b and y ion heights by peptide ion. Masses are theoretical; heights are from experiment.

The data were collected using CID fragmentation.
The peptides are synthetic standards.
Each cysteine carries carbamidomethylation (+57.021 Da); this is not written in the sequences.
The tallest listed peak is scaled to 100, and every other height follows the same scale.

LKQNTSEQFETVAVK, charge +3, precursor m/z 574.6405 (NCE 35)
242.1863: 20 b2
246.1812: 14 y2
259.1708: 6 y5^2
293.1714: 2 b5^2
317.2183: 26 y3
323.6921: 3 y6^2
336.6874: 3 b6^2
370.2449: 10 b3
397.2263: 22 y7^2
401.2087: 26 b7^2
416.2867: 20 y4
461.2556: 34 y8^2
465.2380: 32 b8^2
484.2878: 13 b4
517.3344: 87 y5
525.7769: 38 y9^2
538.7722: 48 b9^2
569.2930: 12 y10^2
585.3355: 16 b5
603.2935: 26 b10^2
619.8168: 13 y11^2
646.3770: 100 y6
653.8173: 13 b11^2
672.3675: 15 b6
676.8383: 14 y12^2
703.3515: 15 b12^2
738.8701: 17 b13^2
740.8676: 36 y13^2
788.4043: 18 b14^2
793.4454: 84 y7
801.4101: 33 b7
804.9150: 4 y14^2
921.5040: 27 y8
929.4687: 19 b8
1050.5466: 3 y9
1076.5371: 3 b9
1137.5786: 2 y10
1205.5797: 1 b10

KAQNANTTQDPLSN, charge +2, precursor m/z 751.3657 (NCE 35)
220.0928: 4 y2
328.1979: 3 b3
333.1768: 2 y3
415.2118: 1 b8^2
430.2296: 52 y4
442.2408: 2 b4
479.2411: 1 b9^2
513.2780: 12 b5
536.7545: 3 b10^2
545.2566: 37 y5
585.2809: 6 b11^2
627.3209: 18 b6
641.8229: 28 b12^2
673.3151: 14 y6
685.3389: 81 b13^2
728.3686: 25 b7
774.3629: 22 y7
829.4163: 20 b8
875.4105: 17 y8
957.4749: 59 b9
989.4534: 16 y9
1060.4906: 5 y10
1072.5018: 100 b10
1169.5546: 2 b11
1174.5334: 6 y11
1282.6385: 27 b12
1302.5920: 2 y12
1369.6707: 1 b13
1373.6292: 1 y13

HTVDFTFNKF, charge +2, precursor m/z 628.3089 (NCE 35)
239.1139: 51 b2
294.1812: 29 y2
338.1823: 9 b3
351.1663: 3 b6^2
402.2080: 3 y6^2
408.2242: 17 y3
424.7005: 4 b7^2
453.2092: 57 b4
509.2556: 3 y8^2
545.7695: 100 b9^2
555.2925: 59 y4
559.7795: 4 y9^2
600.2776: 81 b5
656.3402: 17 y5
701.3253: 51 b6
803.4086: 69 y6
848.3937: 75 b7
918.4356: 34 y7
962.4366: 97 b8
1017.5040: 85 y8
1090.5316: 26 b9
1118.5516: 50 y9

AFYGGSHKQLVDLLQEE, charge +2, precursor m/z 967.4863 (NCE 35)
277.1030: 1 y2
382.1761: 2 b3
405.1616: 14 y3
439.1976: 3 b4
488.7354: 1 b9^2
496.2191: 1 b5
518.2457: 11 y4
545.2775: 2 b10^2
583.2511: 3 b6
594.8116: 7 b11^2
631.3297: 13 y5
652.3251: 12 b12^2
676.3644: 1 y11^2
708.8671: 15 b13^2
720.3100: 19 b7
746.3567: 11 y6
748.3912: 6 y13^2
765.4092: 20 b14^2
776.9019: 8 y14^2
829.4385: 39 b15^2
845.4251: 9 y7
848.4050: 18 b8
858.4336: 19 y15^2
893.9598: 100 b16^2
958.5092: 17 y8
976.4636: 8 b9
1086.5677: 6 y9
1089.5476: 30 b10
1188.6160: 92 b11
1214.6627: 12 y10
1303.6429: 60 b12
1351.7216: 6 y11
1416.7271: 42 b13
1438.7537: 2 y12
1495.7751: 2 y13
1529.8110: 60 b14
1552.7965: 3 y14
1657.8696: 2 b15
1715.8599: 1 y15
1862.9283: 1 y16

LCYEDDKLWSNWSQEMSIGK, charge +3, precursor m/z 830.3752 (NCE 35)
268.1490: 1 y5^2
274.1220: 32 b2
317.2183: 6 y3
396.6996: 2 y7^2
404.2504: 20 y4
437.1853: 8 b3
440.2157: 3 y8^2
519.2341: 1 b8^2
533.2553: 15 y9^2
535.2908: 17 y5
566.2279: 14 b4
590.2768: 11 y10^2
612.2737: 22 b9^2
633.7928: 17 y11^2
655.7897: 7 b10^2
664.3334: 41 y6
681.2549: 26 b5
712.8112: 23 b11^2
726.8325: 17 y12^2
783.3745: 23 y13^2
792.3920: 67 y7
796.2818: 21 b6
805.8508: 63 b12^2
847.4219: 14 y14^2
849.3669: 10 b13^2
879.4241: 100 y8
904.9354: 23 y15^2
913.3961: 15 b14^2
924.3768: 11 b7
962.4489: 42 y16^2
977.9174: 25 b15^2
1037.4608: 33 b8
1065.5034: 48 y9
1143.4957: 18 b18^2
1172.0065: 13 b19^2
1179.5463: 23 y10
1188.5172: 23 y19^2
1223.5402: 28 b9
1266.5784: 24 y11
1310.5721: 13 b10
1424.6151: 9 b11
1452.6576: 1 y12
1565.7417: 2 y13
1610.6945: 4 b12
1697.7264: 1 b13

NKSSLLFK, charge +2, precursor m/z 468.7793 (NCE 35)
147.1128: 3 y1
209.1082: 17 b4^2
243.1452: 9 b2
294.1812: 9 y2
304.1943: 1 y5^2
322.1923: 1 b6^2
330.1772: 4 b3
395.7265: 1 b7^2
407.2653: 4 y3
411.7578: 20 y7^2
417.2092: 29 b4
520.3494: 2 y4
530.2933: 3 b5
607.3813: 17 y5
643.3774: 7 b6
694.4134: 100 y6
790.4457: 10 b7
822.5084: 1 y7

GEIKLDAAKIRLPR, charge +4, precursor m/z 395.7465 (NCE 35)
136.5895: 1 y2^2
175.1190: 1 y1
187.0713: 5 b2
193.1315: 1 y3^2
218.8185: 1 y5^3
261.5168: 1 y6^3
271.1708: 1 b5^2
271.1821: 1 y4^2
272.1717: 1 y2
285.1959: 2 y7^3
300.1554: 1 b3
308.8749: 36 y8^3
327.7241: 3 y5^2
328.6843: 1 b6^2
347.2097: 2 b10^3
347.2172: 2 y9^3
364.2029: 1 b7^2
384.9119: 4 y10^3
385.2558: 4 y3
391.7716: 1 y6^2
399.2434: 1 b11^3
399.7214: 1 b8^2
427.6102: 30 y11^3
436.9381: 1 b12^3
462.8087: 6 y8^2
463.7689: 3 b9^2
465.3049: 100 y12^3
469.2890: 1 b13^3
520.3110: 9 b10^2
520.3222: 9 y9^2
541.3344: 1 b5
541.3569: 1 y4
576.8642: 22 y10^2
598.3615: 1 b11^2
640.9117: 3 y11^2
654.4410: 1 y5
656.3614: 6 b6
697.4537: 1 y12^2
727.3985: 1 b7
782.5359: 1 y6
798.4356: 1 b8